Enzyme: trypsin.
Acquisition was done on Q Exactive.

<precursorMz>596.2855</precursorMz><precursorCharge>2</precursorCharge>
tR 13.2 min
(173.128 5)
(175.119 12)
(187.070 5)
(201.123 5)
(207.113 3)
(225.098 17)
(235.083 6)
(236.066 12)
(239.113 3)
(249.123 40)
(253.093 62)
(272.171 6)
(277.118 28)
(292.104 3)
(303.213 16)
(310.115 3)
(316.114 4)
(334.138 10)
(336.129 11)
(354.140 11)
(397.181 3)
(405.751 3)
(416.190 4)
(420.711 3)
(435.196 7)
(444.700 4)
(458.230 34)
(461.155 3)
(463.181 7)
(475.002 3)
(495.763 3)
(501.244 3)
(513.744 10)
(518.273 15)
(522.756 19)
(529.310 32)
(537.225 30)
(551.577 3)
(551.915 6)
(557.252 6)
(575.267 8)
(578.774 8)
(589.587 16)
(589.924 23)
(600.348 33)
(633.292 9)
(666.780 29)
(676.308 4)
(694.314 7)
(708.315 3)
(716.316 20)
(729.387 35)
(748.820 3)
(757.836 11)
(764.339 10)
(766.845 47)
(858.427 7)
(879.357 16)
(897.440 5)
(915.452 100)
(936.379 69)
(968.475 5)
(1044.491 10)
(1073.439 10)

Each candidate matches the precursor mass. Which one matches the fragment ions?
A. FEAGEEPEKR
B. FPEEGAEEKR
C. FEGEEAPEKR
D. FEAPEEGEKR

C fits best. b and y ion matches: 8 for A, 4 for B, 13 for C and 7 for D.

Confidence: 99%
Peaks accounted for: 175.119 -> y1; 187.070 -> internal EG; 249.123 -> a2; 277.118 -> b2; 303.213 -> y2; 316.114 -> internal EGE; 334.138 -> b3; 420.711 -> y7-H2O++; 458.230 -> y8++; 463.181 -> b4; 513.744 -> y9-H2O++; 522.756 -> y9++; 529.310 -> y4; 600.348 -> y5; 729.387 -> y6; 858.427 -> y7; 897.440 -> y8-H2O; 915.452 -> y8; 1044.491 -> y9
Likely interfering peptide: DHTVSATHGDMDQNTR [z=3] - 253.093 -> b2; 354.140 -> b3; 633.292 -> y5; 764.339 -> y6; 879.357 -> y7; 936.379 -> y8; 1073.439 -> y9